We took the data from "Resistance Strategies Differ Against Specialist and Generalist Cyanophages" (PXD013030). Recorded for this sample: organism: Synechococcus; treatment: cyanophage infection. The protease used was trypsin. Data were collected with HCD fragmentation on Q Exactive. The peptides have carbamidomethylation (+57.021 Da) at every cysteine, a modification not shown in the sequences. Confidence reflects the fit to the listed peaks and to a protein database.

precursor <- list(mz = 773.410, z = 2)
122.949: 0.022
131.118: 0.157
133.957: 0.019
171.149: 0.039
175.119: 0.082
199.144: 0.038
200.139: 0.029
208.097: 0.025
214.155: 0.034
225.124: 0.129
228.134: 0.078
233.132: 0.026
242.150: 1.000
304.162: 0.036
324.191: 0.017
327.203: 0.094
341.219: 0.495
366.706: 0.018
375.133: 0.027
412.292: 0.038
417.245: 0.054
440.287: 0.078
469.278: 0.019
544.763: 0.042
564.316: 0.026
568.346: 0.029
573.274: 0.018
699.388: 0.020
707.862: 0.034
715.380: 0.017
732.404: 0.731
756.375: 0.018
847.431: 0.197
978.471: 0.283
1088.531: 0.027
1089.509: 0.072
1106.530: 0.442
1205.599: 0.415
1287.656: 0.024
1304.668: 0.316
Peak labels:
- 175.119: y1
- 304.162: y2
- 417.245: y3
- 564.316: y4
- 732.404: y6
- 366.706: y6++
- 847.431: y7
- 978.471: y8
- 1106.530: y9
- 1205.599: y10
- 1304.668: y11
- 242.150: b2
- 341.219: b3
- 440.287: b4
- 568.346: b5
- 699.388: b6
- 715.380: y6-NH3
- 1089.509: y9-NH3
- 544.763: y9-H2O++
- 707.862: y12-H2O++
- 225.124: b2-NH3
- 324.191: b3-NH3
- 214.155: a2
- 412.292: a4
- 171.149: internal-VV-CO
- 199.144: internal-VV
- 200.139: internal-QV-CO
- 228.134: internal-QV
- 327.203: internal-QVV
- 375.133: internal-QMD
Best match: LQVVQMDPAFLER, secure, 99%
Modified residues: none | Elemental formula: C69H112N18O20S | Theoretical neutral mass: 1544.8021 Da | Intensity explained: 93% | Backbone bonds with an ion: 10 of 12 | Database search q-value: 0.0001 | Neutral mass: 1544.805 Da